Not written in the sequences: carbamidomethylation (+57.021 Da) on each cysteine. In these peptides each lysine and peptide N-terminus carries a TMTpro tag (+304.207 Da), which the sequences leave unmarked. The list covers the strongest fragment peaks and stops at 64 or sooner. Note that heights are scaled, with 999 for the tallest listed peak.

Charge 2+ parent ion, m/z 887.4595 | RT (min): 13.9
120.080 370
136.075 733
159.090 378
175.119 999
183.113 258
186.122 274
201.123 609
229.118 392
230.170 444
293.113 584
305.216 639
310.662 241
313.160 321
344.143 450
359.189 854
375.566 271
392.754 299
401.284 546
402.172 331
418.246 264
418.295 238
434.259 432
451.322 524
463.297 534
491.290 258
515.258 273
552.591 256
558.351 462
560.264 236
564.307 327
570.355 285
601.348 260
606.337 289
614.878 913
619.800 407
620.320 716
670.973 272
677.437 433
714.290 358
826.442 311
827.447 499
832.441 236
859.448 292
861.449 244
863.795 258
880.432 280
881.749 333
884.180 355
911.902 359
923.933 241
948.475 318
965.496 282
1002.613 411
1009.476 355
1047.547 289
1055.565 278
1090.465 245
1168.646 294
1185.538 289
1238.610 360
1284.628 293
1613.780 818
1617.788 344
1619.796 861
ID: WNVEDVYEFIR (secure, 99%)
Error: -0.8 ppm
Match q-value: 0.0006
Organism: Homo sapiens
Precursor neutral mass: 1772.904 Da
Peak identities: 175.119 -> y1 | 564.307 -> y4 | 826.442 -> y6 | 491.290 -> b1 | 948.475 -> b5 | 1047.547 -> b6 | 418.246 -> y3-NH3 | 463.297 -> a1 | 120.080 -> immonium F | 136.075 -> immonium Y | 159.090 -> immonium W | 305.216 -> tag ion

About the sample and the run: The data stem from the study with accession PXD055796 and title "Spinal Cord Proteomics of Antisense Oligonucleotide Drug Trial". The sample was sourced from Homo sapiens. The protease used was trypsin. Data were collected with HCD fragmentation on Orbitrap Astral.